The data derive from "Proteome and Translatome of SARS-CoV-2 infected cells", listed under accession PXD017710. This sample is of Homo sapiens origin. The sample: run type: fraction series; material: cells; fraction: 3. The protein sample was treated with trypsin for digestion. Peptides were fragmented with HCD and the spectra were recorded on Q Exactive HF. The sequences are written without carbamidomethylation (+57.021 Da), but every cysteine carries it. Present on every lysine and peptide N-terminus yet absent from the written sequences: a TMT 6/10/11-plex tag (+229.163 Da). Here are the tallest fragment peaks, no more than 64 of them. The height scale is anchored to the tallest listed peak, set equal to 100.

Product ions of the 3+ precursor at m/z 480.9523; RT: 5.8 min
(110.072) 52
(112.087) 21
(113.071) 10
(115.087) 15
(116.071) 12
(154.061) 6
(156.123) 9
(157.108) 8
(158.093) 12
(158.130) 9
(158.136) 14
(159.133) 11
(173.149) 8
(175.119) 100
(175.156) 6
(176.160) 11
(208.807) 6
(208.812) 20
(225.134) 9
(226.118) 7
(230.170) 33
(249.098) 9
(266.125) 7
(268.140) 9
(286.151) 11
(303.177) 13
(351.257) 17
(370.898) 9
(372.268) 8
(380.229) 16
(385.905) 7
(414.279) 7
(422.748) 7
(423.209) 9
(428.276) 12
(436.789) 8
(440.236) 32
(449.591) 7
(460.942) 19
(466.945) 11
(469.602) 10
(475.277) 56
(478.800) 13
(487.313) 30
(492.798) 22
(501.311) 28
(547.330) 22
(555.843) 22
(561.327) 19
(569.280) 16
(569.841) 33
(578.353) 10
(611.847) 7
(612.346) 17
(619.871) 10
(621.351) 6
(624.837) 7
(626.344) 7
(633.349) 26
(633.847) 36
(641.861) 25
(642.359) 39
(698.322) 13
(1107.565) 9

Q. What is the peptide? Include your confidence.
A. KREEHQR
Certainty: 99%

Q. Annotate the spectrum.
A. 110.072 -> imm(H) | 112.087 -> imm(R-NH3) | 157.108 -> y1-H2O+ | 158.093 -> y1-NH3+ | 175.119 -> y1+ | 230.170 -> intact tag | 266.125 -> HQ internal | 286.151 -> y2-NH3+ | 303.177 -> y2+ | 372.268 -> b2++ | 423.209 -> y3-NH3+ | 428.276 -> b3-NH3++ | 436.789 -> b3++ | 440.236 -> y3+ | 475.277 -> precursor-NH3+++ | 492.798 -> b4-NH3++ | 501.311 -> b4++ | 561.327 -> b5-NH3++ | 569.280 -> y4+ | 569.841 -> b5++ | 698.322 -> y5+

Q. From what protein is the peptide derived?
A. Afadin (AFDN, P55196), residues 1411 to 1417.